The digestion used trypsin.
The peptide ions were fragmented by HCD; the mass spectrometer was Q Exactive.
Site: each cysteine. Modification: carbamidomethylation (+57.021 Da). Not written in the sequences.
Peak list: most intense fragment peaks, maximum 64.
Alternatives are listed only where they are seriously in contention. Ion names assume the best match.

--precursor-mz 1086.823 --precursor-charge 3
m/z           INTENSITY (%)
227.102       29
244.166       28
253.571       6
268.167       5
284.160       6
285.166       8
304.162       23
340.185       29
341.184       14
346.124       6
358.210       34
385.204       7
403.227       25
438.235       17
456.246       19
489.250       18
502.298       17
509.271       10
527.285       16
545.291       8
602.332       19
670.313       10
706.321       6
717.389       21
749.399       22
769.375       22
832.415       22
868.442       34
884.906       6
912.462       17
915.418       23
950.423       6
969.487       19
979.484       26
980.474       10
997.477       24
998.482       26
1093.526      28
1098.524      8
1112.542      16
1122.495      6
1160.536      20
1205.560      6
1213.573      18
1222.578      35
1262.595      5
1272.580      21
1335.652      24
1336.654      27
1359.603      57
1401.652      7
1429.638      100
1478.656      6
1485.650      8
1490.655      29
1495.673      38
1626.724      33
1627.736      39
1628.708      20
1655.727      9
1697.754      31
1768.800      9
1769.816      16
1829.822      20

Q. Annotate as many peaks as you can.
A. 244.166 = y2 +PK; 358.210 = y3 +N; 489.250 = y4 +M; 602.332 = y5 +L; 749.399 = y6 +F; 912.462 = y7 +Y; 1112.542 = y9 +EA; 1272.580 = y10 +C; 1359.603 = y11 +S; 1490.655 = y12 +M; 1829.822 = y15 +PEL; 915.418 = y15++; 285.166 = b2 +RQ; 670.313 = b5 +PCQ; 769.375 = b6 +V; 868.442 = b7 +V; 969.487 = b8 +T; 1098.524 = b9 +E; 1213.573 = b10 +D; 1429.638 = b12 +SE; 1655.727 = b14 +PE; 1768.800 = b15 +L; 884.906 = b15++; 950.423 = b16++ +M; 341.184 = y3-NH3; 1478.656 = y25-H2O++; 706.321 = b12-H2O++; 1627.736 = a14; 227.102 = int EP; 340.185 = int PEL; 346.124 = int TED; 1769.816 = b15 isotope

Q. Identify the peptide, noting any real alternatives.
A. RQPCQVVTEDSEPELMSCEAYFLMNPK
Reliability: 99%

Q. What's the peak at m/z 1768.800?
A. m/z 1768.800 = b15; the first 15 residues (RQPCQVVTEDSEPEL), charge 1+.